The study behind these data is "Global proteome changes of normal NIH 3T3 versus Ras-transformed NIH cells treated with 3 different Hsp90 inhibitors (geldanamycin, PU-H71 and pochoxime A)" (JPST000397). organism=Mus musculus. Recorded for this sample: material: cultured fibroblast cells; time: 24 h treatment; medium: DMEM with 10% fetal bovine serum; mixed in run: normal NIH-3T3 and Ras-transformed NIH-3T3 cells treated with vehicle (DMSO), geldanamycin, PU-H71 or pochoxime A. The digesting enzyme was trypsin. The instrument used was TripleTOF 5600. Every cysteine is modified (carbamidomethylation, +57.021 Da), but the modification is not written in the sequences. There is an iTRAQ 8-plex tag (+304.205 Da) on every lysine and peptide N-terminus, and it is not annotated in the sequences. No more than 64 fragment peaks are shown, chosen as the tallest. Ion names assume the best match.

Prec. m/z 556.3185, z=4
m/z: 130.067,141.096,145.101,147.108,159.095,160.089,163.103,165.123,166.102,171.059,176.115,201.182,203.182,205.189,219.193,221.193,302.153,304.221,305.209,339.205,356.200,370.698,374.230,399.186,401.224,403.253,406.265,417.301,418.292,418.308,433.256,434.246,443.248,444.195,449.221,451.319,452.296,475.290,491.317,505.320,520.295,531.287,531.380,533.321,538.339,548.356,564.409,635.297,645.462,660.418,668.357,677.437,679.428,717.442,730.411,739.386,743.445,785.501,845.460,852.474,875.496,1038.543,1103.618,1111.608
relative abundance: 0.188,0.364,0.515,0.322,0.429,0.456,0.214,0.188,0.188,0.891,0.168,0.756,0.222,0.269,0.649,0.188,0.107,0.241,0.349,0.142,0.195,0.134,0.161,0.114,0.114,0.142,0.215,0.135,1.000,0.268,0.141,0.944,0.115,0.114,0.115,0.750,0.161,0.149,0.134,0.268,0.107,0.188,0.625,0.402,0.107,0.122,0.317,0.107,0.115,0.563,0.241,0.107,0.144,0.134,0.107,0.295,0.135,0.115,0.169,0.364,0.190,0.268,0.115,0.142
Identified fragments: 531.287 [y4], 668.357 [y5], 739.386 [y6], 852.474 [y7], 1038.543 [y8], 845.460 [y14^2], 533.321 [b2], 406.265 [a1], 505.320 [a2], 305.209 [cleaved tag]
Proposed peptide: EVPLLQSLWLAHNEIR - 90%
Chemical formula: C95[13C]7H164N27[15N]O27; Bonds covered: 6 of 15; Source protein: Immunoglobulin superfamily containing leucine-rich repeat protein (Islr, Q6GU68); Residues: 72-87; Precursor neutral mass: 2221.245 Da